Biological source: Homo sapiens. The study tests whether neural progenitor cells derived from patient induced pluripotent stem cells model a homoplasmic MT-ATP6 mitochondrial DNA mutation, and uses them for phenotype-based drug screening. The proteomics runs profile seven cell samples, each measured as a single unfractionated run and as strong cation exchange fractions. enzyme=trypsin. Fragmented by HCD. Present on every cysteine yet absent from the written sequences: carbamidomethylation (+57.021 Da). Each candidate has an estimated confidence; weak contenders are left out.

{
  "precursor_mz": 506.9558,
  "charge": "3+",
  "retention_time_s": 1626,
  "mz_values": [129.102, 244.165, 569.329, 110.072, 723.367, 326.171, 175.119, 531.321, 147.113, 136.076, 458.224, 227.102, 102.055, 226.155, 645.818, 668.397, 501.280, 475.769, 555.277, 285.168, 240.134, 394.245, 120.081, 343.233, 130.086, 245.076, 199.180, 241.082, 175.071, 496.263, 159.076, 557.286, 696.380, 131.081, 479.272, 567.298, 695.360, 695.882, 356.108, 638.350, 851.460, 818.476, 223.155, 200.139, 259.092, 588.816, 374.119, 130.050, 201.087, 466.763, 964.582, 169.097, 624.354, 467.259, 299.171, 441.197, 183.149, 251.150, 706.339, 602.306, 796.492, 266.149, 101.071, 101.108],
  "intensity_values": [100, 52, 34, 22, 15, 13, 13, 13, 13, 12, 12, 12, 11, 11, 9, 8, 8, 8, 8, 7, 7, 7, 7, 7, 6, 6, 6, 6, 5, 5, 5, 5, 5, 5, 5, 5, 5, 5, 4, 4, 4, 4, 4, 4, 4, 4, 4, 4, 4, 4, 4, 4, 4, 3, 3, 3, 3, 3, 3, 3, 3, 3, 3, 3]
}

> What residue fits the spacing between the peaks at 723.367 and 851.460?
A difference of 128.093 is observed; it matches lysine (K), residue mass 128.095.

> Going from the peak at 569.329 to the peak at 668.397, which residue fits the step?
Gap 99.068: valine (V), residue mass 99.068.

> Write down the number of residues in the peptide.
Length: 14 residues.

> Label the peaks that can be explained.
101.108: a1 | 102.055: immonium E | 129.102: y1-18 | 130.086: y1-17 | 147.113: y1 | 169.097: int. AP | 200.139: int. AK | 201.087: int. EA | 226.155: y2-18 | 227.102: int. PE | 240.134: b2-18 | 241.082: int. EE-18 | 244.165: y2 | 259.092: int. EE | 266.149: int. APP | 285.168: y5^2+ | 326.171: int. VPE | 343.233: y3 | 394.245: int. PPAK | 441.197: b4-17 | 458.224: b4 | 466.763: b9-18^2+ | 467.259: b9-17^2+ | 475.769: b9^2+ | 501.280: parent-17^3+ | 531.321: y10^2+ | 555.277: b5 | 569.329: y5 | 588.816: b11^2+ | 638.350: b12^2+ | 668.397: y6 | 695.882: y13^2+ | 696.380: y13^2+ 13C | 706.339: b7-17 | 723.367: b7 | 796.492: y7 | 851.460: b8 | 964.582: y9

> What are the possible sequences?
KEEAPPAKVPEVPK 99%